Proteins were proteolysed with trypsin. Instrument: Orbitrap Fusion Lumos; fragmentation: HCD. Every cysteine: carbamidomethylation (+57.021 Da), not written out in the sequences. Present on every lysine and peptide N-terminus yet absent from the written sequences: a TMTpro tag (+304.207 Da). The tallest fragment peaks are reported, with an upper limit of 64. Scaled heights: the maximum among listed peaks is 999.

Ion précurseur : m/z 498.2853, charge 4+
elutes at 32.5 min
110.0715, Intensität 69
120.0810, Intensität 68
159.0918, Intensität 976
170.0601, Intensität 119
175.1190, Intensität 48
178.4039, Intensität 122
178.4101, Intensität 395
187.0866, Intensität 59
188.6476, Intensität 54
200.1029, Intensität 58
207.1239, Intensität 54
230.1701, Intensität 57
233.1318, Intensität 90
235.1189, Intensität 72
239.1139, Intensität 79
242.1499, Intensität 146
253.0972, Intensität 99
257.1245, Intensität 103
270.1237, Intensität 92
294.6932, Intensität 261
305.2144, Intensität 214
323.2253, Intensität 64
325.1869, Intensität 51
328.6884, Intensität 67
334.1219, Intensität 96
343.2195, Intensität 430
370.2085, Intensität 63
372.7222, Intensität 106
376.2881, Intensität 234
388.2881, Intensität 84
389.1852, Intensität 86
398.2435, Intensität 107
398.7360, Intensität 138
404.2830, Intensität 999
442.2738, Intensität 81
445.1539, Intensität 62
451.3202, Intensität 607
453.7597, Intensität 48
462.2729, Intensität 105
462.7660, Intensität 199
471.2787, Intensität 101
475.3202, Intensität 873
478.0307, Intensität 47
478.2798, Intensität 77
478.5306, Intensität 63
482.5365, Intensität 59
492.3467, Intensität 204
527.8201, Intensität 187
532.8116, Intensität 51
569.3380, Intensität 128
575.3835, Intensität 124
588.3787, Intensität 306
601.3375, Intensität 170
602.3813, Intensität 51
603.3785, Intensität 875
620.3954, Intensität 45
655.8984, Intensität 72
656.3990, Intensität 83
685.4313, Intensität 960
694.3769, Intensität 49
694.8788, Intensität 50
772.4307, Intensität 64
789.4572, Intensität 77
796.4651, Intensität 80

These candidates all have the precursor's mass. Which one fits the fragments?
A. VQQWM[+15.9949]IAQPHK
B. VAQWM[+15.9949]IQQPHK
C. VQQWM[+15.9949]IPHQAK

B = VAQWM[+15.9949]IQQPHK. Matched b and y ions per candidate: 6 for A, 13 for B and 2 for C.

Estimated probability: 0.99
Peak identities:
b1 404.2830
immonium W 159.0918
y3 685.4313
b3 603.3785
b2 475.3202
y1 451.3202
y3²⁺ 343.2195
y2 588.3787
y2²⁺ 294.6932
a1 376.2881
tag ion 305.2144
y5-NH3²⁺ 462.7660
y6²⁺ 527.8201
y7²⁺ 601.3375
int(IQ) 242.1499
y4-NH3²⁺ 398.7360
y7-CH4SO²⁺ 569.3380
a3 575.3835
int(QQ) 257.1245
y5²⁺ 471.2787
int(WM[+15.9949]) 334.1219
int(M[+15.9949]IQ) 389.1852
y4-NH3 796.4651
b4 789.4572
int(PH) 235.1189
immonium H 110.0715
b4-NH3 772.4307
int(IQQ) 370.2085
int(AQ) 200.1029
int(PH-CO) 207.1239
y8²⁺ iso1 694.8788
y8²⁺ 694.3769